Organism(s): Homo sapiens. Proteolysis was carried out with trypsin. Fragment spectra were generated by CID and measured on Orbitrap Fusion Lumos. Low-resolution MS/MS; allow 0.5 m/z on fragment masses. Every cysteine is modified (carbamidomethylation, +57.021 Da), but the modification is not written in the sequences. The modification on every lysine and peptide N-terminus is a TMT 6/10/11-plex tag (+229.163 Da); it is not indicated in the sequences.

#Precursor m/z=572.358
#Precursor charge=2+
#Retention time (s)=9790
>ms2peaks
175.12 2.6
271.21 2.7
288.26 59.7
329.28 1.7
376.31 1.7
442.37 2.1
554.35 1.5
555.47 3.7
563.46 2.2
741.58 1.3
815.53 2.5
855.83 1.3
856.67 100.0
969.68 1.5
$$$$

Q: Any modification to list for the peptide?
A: The answer is no.

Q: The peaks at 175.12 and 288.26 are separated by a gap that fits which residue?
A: The spacing of 113.14 matches leucine or isoleucine (L/I), whose residue mass is 113.08.

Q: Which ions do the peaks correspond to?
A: y(1) = 175.12, y(2) = 288.26, y(6) = 815.53, b(1) = 329.28, b(2) = 442.37, b(3) = 555.47, b(4) = 741.58, b(5) = 856.67, b(6) = 969.68, y(2)-17 = 271.21, precursor-18(2+) = 563.46

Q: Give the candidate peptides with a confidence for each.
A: VLIWDIR
How sure: 99%